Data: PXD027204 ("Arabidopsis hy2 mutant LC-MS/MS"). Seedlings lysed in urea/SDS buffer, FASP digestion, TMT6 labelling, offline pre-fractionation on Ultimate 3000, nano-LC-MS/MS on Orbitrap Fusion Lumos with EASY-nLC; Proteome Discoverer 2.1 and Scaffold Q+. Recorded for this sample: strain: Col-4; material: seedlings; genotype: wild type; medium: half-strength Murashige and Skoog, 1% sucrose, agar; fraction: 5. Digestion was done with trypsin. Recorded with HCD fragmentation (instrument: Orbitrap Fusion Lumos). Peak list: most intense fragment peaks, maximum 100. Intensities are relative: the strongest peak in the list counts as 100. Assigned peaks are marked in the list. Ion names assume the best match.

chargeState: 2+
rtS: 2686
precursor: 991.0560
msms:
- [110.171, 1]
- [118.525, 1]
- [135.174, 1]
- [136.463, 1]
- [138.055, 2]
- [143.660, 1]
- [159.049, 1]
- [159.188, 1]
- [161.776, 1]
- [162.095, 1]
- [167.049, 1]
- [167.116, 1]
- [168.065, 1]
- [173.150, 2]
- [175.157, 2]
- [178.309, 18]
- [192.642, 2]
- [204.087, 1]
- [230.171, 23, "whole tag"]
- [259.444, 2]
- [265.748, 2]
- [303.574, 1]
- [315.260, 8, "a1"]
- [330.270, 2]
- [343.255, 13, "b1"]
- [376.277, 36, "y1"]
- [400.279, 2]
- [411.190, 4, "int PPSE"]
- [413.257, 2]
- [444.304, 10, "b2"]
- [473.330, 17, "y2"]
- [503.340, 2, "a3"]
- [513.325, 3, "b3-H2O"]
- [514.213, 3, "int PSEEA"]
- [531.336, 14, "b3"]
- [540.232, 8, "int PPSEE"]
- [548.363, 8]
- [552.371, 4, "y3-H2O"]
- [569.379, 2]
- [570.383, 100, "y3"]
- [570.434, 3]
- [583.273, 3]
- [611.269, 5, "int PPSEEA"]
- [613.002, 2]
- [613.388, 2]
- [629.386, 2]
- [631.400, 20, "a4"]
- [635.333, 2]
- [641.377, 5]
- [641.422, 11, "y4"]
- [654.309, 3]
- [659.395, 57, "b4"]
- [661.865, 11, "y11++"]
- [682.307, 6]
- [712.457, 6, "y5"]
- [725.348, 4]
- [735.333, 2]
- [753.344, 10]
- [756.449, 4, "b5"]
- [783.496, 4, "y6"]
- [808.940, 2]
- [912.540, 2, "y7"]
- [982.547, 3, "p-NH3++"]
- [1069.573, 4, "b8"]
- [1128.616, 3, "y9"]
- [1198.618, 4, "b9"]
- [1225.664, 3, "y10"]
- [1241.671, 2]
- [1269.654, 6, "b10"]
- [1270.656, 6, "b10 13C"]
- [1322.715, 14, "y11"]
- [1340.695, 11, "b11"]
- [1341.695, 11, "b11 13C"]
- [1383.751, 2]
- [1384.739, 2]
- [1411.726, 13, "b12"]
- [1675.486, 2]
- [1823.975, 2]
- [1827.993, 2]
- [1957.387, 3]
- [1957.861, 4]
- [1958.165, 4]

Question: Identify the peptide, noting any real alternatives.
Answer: [TMT6plex]-LTSQPPSEEAAAPPK[TMT6plex]
Probability correct: 99%

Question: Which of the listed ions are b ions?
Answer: b1, b2, b3, b4, b5, b8, b9, b10, b11 and b12.

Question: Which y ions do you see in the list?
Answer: y1, y2, y3, y4, y5, y6, y7, y9, y10 and y11.

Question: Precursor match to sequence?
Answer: Error in ppm: +2.1 (calculated m/z 991.0540).

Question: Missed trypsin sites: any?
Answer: No.